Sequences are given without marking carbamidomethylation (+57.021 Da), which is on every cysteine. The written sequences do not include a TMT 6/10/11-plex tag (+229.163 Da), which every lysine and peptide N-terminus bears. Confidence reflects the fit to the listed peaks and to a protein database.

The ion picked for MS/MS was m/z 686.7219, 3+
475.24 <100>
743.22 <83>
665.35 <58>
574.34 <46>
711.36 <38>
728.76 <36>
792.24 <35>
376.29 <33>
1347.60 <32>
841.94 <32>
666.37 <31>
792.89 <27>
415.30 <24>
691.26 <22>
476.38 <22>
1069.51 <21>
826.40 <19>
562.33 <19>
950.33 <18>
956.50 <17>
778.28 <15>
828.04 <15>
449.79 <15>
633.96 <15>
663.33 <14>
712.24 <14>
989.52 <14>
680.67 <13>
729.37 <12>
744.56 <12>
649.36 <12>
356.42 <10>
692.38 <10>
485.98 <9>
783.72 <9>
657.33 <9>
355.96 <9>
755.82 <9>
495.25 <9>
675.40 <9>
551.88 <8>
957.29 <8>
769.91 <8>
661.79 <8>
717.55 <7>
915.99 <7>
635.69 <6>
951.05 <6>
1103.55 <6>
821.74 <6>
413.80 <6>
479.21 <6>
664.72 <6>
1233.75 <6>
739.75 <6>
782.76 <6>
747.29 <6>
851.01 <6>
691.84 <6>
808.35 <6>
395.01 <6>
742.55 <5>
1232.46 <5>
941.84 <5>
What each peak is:
- y1, 376.29
- y2, 475.24
- y3, 574.34
- y4, 711.36
- y4++, 356.42
- y5, 826.40
- y5++, 413.80
- y6, 989.52
- y6++, 495.25
- y7++, 551.88
- y9++, 635.69
- b2, 415.30
- b3, 562.33
- b4, 691.26
- b7, 956.50
- b7++, 479.21
- b8, 1069.51
- b9, 1232.46
- b10, 1347.60
- b11++, 743.22
- b12++, 792.24
- b13++, 841.94
- y5-H2O, 808.35
- y10-H2O++, 675.40
- b10-H2O++, 665.35
- a4, 663.33
- precursor-H2O+++, 680.67
- y2 isotope, 476.38
- y4 isotope, 712.24
Suggested sequence: GQFEPPALYDHVVK (confidence 0.99)
Modified residues: only the fixed ones
Molecular formula: C91[13C]8H150N20[15N]2O25
Calculated monoisotopic mass: 2057.1352 Da
Precursor error: +4.2 ppm
Share of listed intensity explained: 66%
Bond coverage: 11 of 13
Organism: Escherichia coli
Measured neutral mass: 2057.144 Da
Order not fixed by the main ion series: G1-Q2, P6-A7

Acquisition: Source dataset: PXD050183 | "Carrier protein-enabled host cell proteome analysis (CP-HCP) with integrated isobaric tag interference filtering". Derived from Escherichia coli. The sample: strain: DH5-alpha; material: cell lysate digest; medium: LB broth. Peptides were produced with trypsin as the protease. MS instrument: Orbitrap Fusion | fragmentation: CID. MS2 resolution: low (0.5 m/z tolerance).